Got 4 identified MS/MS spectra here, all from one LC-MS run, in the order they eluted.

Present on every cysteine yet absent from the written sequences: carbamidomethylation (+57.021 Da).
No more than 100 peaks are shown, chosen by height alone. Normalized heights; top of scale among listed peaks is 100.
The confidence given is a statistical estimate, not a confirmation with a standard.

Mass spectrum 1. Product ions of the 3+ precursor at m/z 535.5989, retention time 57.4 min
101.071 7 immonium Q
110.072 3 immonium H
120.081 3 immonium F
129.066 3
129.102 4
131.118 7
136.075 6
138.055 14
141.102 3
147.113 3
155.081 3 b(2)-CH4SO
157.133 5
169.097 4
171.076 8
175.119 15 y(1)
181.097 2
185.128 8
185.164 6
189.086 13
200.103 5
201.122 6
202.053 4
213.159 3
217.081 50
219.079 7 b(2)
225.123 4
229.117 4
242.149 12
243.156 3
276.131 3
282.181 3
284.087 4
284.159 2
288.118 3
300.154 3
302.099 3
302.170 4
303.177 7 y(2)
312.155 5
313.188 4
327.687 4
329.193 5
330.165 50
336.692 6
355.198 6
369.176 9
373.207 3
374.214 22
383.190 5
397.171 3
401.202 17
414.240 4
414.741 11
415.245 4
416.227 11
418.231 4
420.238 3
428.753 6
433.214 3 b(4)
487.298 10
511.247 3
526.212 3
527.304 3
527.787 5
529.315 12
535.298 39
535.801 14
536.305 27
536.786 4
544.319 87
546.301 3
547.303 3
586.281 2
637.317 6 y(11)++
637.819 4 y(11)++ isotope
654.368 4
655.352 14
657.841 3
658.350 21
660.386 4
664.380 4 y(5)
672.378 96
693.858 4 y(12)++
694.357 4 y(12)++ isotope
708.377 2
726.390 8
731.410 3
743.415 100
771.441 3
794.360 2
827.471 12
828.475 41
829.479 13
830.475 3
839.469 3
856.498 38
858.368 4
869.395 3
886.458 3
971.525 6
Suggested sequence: AM[Oxidation]ITDAQGHFITQR
Probability correct: 90%
PTMs: oxidation on M2
Formula: C68H109N21O22S
Neutral mass: 1603.775 Da

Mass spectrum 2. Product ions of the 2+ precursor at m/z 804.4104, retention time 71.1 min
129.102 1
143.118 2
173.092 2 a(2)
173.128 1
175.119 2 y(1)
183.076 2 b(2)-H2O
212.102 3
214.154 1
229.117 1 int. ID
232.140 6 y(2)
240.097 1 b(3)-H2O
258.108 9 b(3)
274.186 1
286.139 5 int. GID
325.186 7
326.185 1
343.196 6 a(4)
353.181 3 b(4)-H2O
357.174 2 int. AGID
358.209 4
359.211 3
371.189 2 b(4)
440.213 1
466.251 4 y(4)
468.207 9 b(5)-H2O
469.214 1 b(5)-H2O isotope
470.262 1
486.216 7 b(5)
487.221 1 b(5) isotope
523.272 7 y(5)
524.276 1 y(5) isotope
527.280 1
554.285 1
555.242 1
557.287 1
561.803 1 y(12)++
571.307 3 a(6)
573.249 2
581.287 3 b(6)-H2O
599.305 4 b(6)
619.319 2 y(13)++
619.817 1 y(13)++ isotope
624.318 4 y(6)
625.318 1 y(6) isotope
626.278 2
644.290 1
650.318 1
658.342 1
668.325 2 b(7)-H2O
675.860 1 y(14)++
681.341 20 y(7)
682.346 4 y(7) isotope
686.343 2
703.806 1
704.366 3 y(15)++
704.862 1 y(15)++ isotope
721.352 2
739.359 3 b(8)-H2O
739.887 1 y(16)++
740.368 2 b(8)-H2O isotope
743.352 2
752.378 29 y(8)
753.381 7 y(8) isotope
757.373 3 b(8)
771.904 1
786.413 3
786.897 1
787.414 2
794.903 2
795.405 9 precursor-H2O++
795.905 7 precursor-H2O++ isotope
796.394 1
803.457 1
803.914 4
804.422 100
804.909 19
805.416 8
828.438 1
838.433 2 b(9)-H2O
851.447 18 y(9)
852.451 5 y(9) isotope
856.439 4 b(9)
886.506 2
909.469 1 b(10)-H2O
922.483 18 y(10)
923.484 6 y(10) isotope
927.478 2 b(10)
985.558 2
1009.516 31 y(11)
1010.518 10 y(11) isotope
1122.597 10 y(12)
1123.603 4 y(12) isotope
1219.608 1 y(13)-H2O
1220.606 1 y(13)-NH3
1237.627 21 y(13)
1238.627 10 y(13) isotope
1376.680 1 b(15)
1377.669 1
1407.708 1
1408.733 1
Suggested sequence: EAGIDLSAVAGTGPHGR
Probability correct: 99%
PTMs: none
Formula: C67H110N22O24
Neutral mass: 1606.806 Da

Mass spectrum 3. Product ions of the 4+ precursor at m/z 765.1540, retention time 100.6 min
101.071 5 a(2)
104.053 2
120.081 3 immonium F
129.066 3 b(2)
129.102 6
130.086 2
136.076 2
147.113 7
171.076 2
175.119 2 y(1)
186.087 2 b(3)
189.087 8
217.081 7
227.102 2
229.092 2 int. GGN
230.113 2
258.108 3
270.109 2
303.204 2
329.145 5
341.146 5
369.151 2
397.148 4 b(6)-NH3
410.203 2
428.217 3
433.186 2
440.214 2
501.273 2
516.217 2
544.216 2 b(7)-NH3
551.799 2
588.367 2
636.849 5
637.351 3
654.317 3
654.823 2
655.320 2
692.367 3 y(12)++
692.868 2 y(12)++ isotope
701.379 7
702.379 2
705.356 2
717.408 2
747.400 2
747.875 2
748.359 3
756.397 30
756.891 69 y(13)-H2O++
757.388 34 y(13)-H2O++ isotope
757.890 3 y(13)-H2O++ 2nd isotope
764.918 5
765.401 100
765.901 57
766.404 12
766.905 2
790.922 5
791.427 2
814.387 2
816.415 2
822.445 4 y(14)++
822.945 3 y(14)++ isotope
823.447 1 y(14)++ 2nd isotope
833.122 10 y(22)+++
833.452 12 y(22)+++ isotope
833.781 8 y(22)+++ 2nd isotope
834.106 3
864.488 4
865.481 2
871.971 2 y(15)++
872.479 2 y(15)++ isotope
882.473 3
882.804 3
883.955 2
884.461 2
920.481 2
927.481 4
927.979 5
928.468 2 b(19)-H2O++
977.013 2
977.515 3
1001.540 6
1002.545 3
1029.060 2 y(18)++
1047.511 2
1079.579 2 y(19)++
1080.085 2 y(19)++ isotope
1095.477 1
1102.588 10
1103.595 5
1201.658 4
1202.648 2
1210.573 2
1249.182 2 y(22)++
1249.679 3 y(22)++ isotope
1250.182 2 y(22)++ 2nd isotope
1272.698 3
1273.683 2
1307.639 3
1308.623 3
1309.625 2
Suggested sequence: AGGGGNFPEITADKVIFQAPDTNRDVIVR
Probability correct: 90%
PTMs: none
Formula: C134H213N39O43
Neutral mass: 3056.587 Da

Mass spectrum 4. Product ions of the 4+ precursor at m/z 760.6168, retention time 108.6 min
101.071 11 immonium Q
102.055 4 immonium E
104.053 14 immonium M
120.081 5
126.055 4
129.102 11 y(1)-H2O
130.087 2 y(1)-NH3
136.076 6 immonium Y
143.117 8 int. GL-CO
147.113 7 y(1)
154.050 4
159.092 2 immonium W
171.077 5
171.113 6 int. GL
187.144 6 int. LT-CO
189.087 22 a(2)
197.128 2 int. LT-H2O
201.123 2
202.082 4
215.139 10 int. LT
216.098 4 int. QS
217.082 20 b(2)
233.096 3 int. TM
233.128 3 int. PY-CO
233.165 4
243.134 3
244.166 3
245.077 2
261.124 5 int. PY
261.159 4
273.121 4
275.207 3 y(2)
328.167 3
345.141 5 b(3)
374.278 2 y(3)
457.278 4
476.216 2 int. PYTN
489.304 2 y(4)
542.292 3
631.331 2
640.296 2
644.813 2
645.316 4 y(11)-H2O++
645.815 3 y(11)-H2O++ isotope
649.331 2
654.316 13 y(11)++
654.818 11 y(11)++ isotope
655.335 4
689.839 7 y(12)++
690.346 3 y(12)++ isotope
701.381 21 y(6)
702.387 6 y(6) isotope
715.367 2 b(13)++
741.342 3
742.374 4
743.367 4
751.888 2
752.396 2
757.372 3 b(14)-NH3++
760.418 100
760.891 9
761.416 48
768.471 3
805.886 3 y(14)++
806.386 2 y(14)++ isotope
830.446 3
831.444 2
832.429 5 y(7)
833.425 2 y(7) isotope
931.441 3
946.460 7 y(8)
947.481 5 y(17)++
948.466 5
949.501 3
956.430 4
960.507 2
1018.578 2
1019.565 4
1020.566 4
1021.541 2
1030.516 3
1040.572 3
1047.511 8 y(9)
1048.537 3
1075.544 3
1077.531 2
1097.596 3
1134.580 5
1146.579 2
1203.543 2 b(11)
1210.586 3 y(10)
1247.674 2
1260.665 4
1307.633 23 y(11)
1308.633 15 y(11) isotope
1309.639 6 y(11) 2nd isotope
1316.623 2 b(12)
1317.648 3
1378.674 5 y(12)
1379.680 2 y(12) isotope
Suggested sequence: SEQSWDGLKDGILTMAPYTNMPDDVKK
Probability correct: 99%
PTMs: none
Formula: C132H207N33O45S2
Neutral mass: 3038.438 Da

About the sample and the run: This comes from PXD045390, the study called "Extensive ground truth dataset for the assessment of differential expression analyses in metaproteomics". Enzyme used for proteolysis: trypsin. MS instrument: Orbitrap Exploris 480 | fragmentation: HCD.